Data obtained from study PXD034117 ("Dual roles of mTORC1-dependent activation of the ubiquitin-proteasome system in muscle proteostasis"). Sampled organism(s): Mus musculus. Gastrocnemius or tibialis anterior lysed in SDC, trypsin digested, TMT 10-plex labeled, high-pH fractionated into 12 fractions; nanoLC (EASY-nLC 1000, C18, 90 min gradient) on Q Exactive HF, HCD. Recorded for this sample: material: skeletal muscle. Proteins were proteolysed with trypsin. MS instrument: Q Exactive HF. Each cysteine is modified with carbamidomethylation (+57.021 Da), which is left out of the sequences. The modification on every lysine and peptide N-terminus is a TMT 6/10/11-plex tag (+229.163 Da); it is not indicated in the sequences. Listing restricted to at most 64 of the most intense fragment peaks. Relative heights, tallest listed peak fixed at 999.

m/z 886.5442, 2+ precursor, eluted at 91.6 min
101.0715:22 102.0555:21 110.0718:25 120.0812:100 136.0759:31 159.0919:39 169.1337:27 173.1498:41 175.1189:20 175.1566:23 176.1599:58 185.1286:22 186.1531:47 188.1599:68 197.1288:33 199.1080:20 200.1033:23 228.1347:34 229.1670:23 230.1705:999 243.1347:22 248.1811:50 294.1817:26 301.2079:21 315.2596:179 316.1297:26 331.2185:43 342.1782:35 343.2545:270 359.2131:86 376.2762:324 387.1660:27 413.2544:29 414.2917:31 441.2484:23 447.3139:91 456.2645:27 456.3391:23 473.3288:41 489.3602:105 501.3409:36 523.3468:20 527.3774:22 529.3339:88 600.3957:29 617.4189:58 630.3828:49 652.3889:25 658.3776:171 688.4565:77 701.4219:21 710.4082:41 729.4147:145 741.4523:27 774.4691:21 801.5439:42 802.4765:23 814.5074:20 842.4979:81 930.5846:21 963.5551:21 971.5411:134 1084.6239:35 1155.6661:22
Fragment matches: {"376.2762": "y1 +K", "489.3602": "y2 +L", "617.4189": "y3 +Q", "688.4565": "y4 +A", "801.5439": "y5 +I", "930.5846": "y6 +E", "343.2545": "b1 +L", "529.3339": "b2 +W", "658.3776": "b3 +E", "729.4147": "b4 +A", "842.4979": "b5 +L", "971.5411": "b6 +E", "1084.6239": "b7 +I", "1155.6661": "b8 +A", "600.3957": "y3-NH3", "315.2596": "a1", "501.3409": "a2", "630.3828": "a3", "701.4219": "a4", "814.5074": "a5", "185.1286": "AL internal", "200.1033": "AQ internal", "243.1347": "LE internal", "316.1297": "WE internal", "387.1660": "WEA internal", "101.0715": "imm(Q)", "102.0555": "imm(E)", "159.0919": "imm(W)", "230.1705": "tag ion"}
Proposed sequence: LWEALEIAQLK (near certain, 99%)
Mods: only the fixed ones | Theoretical neutral mass: 1771.0650 Da | Residues whose order the peaks leave open: none